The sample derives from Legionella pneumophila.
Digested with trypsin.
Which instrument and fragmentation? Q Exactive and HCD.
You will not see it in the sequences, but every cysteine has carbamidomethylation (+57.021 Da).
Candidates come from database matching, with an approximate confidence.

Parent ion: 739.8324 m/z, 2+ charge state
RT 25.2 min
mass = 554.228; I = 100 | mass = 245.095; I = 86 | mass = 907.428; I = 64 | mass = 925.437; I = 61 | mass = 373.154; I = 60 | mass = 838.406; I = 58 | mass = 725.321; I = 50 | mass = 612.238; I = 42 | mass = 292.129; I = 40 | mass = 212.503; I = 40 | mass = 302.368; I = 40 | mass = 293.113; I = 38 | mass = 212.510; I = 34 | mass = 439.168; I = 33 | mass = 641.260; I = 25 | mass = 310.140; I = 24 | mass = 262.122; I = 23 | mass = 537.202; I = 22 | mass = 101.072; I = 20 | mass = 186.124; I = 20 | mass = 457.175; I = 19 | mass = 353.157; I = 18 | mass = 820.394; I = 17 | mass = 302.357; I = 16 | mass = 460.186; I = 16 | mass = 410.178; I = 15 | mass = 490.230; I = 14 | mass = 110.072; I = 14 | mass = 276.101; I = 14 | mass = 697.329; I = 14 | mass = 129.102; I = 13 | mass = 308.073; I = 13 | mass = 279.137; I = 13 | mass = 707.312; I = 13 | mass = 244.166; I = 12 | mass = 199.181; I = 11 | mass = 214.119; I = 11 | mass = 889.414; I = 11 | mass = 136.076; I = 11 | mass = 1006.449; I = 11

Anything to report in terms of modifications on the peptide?
Yes; oxidation on M12.

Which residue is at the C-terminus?
The residue is tyrosine (Y).

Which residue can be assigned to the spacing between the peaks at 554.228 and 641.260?
It works out to 87.032, which fits serine (S) (residue mass 87.032).

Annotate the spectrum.
310.140 [y2]; 457.175 [y3]; 554.228 [y4]; 641.260 [y5]; 353.157 [b4]; 410.178 [b5]; 612.238 [b7]; 725.321 [b8]; 838.406 [b9]; 925.437 [b10]; 292.129 [y2-H2O]; 293.113 [y2-NH3]; 439.168 [y3-H2O]; 490.230 [y4-CH4SO]; 537.202 [y4-NH3]; 707.312 [b8-H2O]; 820.394 [b9-H2O]; 907.428 [b10-H2O]; 697.329 [a8]; 245.095 [int. PM(+15.99)]; 276.101 [int. M(+15.99)Q]; 373.154 [int. PM(+15.99)Q]; 460.186 [int. SPM(+15.99)Q]; 101.072 [Imm-Q]; 110.072 [Imm-H]; 136.076 [Imm-Y]

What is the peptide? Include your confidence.
SAGHGSDILSPM(+15.99)QY
How sure: 99%

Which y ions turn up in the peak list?
y2, y3, y4 and y5.